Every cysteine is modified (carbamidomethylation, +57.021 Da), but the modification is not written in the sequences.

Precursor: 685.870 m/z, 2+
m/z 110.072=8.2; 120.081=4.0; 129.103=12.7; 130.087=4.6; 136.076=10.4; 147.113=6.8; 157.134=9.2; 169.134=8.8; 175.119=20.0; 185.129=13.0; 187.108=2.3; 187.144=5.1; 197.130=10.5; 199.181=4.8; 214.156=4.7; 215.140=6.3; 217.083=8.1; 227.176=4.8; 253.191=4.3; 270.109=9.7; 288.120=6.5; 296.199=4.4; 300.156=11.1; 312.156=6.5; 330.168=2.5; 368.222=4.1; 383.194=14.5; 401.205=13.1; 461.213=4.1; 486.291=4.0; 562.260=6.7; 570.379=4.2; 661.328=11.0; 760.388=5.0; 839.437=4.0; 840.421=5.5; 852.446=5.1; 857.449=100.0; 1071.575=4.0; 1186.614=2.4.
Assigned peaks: 175.119: y1 +R, 461.213: y4 +GND, 562.260: y5 +T, 661.328: y6 +V, 760.388: y7 +V, 857.449: y8 +P, 1071.575: y10 +TL, 1186.614: y11 +D, 185.129: b2 +LA, 300.156: b3 +D, 401.205: b4 +T, 839.437: y8-H2O, 840.421: y8-NH3, 383.194: b4-H2O, 157.134: a2, 169.134: int PV-CO, 187.144: int TL-CO, 197.130: int PV, 215.140: int TL, 217.083: int DT, 270.109: int ADT-H2O, 288.120: int ADT, 296.199: int PVV, 312.156: int DTL-H2O, 330.168: int DTL
Rank 1: LADTLPVVTGNDR
Confidence in the match: 99%
Also possible: -
Modifications: none
Chemical formula: C58H99N17O21
Cleavages seen: 9 of 12
Protein match: Signal recognition particle subunit SRP72 (NCU01455, A3RNH7)
Position in protein: 287-299
Taxon: Neurospora crassa
Order not shown by the fragments: L1-A2, G10-D12

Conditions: Organism: Neurospora crassa. Sample details: strain: FGSC 2489; genotype: wild type; medium: Vogel's salts, pre-grown on 2% sucrose; treatment: cellobiose; dose: 0.5%; time: 2 minute. The proteins underwent trypsin digestion. Which instrument? Q Exactive.